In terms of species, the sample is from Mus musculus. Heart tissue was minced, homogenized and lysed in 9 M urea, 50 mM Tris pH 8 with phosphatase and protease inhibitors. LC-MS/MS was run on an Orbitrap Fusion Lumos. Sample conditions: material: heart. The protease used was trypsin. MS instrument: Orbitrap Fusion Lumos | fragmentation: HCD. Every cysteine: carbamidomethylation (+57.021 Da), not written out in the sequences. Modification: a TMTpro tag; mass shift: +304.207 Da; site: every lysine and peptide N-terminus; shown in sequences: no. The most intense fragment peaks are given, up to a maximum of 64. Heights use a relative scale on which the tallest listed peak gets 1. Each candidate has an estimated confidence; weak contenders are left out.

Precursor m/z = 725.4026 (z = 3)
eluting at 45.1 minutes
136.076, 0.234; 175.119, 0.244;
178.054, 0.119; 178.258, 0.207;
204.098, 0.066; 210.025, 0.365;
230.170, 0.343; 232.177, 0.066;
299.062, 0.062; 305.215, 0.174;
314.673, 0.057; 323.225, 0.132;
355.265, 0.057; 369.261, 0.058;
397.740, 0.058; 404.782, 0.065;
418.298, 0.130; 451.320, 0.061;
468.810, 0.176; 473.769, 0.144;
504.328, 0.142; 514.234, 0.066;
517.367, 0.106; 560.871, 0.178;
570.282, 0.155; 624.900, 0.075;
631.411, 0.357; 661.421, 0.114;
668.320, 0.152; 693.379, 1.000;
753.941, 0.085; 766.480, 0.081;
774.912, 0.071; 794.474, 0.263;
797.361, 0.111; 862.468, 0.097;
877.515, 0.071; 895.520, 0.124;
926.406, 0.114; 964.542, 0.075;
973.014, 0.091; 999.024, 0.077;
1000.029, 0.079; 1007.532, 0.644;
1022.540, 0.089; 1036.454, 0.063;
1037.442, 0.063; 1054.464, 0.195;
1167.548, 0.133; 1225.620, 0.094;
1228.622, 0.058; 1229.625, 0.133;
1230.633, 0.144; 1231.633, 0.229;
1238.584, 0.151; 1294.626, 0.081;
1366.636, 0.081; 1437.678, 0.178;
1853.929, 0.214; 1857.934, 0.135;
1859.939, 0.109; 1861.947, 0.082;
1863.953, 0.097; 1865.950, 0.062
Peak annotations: 175.12 y1 +R, 668.32 y5, 797.36 y6 +E, 926.41 y7 +E, 1054.46 y8 +Q, 1167.55 y9 +L, 1238.58 y10 +A, 1366.64 y11 +Q, 1437.68 y12 +A, 369.26 b1²⁺ +K, 404.78 b2²⁺ +A, 468.81 b3²⁺ +Q, 504.33 b4²⁺ +A, 560.87 b5²⁺ +L, 624.90 b6²⁺ +Q, 753.94 b8²⁺ +EE, 862.47 b10²⁺ +CG, 1036.45 y8-H2O, 1037.44 y8-NH3, 136.08 imm. Y, 305.22 whole tag
Proposed peptide: KAQALQEECGYLR [0.99]
Elemental formula: C82[13C]14H158N22[15N]4O28S | Theoretical neutral mass: 2173.1811 Da | Precursor error: +2.3 ppm | Cleavages seen: 10 of 12 | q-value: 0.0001 | Protein's organism: Mus musculus | Neutral mass: 2173.186 Da | Order not fixed by the main ion series: C9-G10, Y11-L12